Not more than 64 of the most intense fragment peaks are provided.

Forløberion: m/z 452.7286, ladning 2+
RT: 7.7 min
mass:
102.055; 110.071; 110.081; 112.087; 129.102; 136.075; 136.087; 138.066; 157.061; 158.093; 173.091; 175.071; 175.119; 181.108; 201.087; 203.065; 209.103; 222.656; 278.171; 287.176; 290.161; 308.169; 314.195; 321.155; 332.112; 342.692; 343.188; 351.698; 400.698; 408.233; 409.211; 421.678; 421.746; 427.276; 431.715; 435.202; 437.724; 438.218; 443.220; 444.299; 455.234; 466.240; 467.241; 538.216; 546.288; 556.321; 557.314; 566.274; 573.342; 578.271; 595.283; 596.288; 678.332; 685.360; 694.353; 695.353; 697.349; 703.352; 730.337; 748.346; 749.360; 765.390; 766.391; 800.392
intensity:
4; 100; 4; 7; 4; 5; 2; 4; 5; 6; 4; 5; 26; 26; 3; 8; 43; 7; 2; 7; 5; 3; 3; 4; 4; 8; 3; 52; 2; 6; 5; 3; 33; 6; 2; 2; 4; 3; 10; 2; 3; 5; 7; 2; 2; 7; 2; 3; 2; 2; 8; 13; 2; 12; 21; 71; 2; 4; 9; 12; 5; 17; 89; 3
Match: SDEELRR (confident)
Modifications: none | Formula: C35H61N13O15 | Monoisotopic mass: 903.4410 Da | Precursor mass error: +1.8 ppm | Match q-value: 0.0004 | Neutral mass: 903.443 Da
Ion assignments:
y1: 175.119
y3: 444.299
y4: 573.342
y4++: 287.176
y5++: 351.698
y6++: 409.211
b2: 203.065
b3: 332.112
b6: 730.337
y1-NH3: 158.093
y2-NH3: 314.195
y3-NH3: 427.276
y4-NH3: 556.321
y4-H2O++: 278.171
y5-NH3: 685.360
y5-H2O++: 342.692
y5-NH3++: 343.188
y6-NH3: 800.392
y6-NH3++: 400.698
a2: 175.071
imm. E: 102.055
imm. R-NH3: 112.087
Apparently also in the isolation window: HAVEQYR/2 at m/z 451.73, with b2 209.103, b3 308.169, y3 466.240, y4 595.283, y5 694.353, y6 765.390

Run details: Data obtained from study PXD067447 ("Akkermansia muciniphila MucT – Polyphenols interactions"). Sample species: Akkermansia muciniphila ATCC BAA-835. Protein digestion was performed with trypsin. Spectra were acquired by HCD fragmentation; the instrument was Orbitrap Exploris 480.